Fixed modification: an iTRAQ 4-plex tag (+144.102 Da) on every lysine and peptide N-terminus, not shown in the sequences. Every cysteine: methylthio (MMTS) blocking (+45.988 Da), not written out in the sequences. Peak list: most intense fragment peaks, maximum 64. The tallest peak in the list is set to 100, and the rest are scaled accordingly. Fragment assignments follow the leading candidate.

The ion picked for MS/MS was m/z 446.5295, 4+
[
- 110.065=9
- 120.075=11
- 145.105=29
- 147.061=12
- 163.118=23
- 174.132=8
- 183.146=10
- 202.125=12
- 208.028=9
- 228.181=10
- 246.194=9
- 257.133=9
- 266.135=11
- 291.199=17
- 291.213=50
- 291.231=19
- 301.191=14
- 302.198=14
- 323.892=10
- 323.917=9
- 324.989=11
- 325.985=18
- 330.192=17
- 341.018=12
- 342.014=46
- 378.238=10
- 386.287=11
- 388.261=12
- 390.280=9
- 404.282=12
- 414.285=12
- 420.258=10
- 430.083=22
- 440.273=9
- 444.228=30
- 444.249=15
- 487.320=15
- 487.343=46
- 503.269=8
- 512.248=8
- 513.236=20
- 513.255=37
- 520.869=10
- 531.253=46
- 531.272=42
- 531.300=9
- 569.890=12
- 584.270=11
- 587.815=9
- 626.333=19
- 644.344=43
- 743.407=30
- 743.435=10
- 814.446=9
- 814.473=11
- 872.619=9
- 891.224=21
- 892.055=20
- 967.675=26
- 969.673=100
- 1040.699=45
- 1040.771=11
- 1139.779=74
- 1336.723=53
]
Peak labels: 291.213 y1 | 390.280 y2 | 487.343 y3 | 872.619 y5 | 969.673 y6 | 323.892 y6+++ | 1040.699 y7 | 1139.779 y8 | 330.192 b2 | 444.228 b3 | 531.272 b4 | 644.344 b5 | 743.407 b6 | 814.446 b7 | 513.255 b4-H2O | 626.333 b5-H2O | 174.132 a1 | 302.198 a2 | 503.269 a4 | 892.055 prec++ | 386.287 int(IK)
Candidate: GQNSIVAPIKPVK, confident, 99%
Molecular formula: C73[13C]9H143N20[15N]3O20; Precursor mass error: -11.4 ppm; Explained intensity: 48%; Backbone bonds with an ion: 10 of 12; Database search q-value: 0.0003; Order not shown by the fragments: G1-Q2, I9-K10

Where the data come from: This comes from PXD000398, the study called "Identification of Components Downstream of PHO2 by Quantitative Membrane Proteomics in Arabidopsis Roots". Species: Arabidopsis thaliana. Conditions of this sample: material: root; fraction: SCX fraction 48. Proteins were digested with trypsin. These spectra were measured on TripleTOF 5600.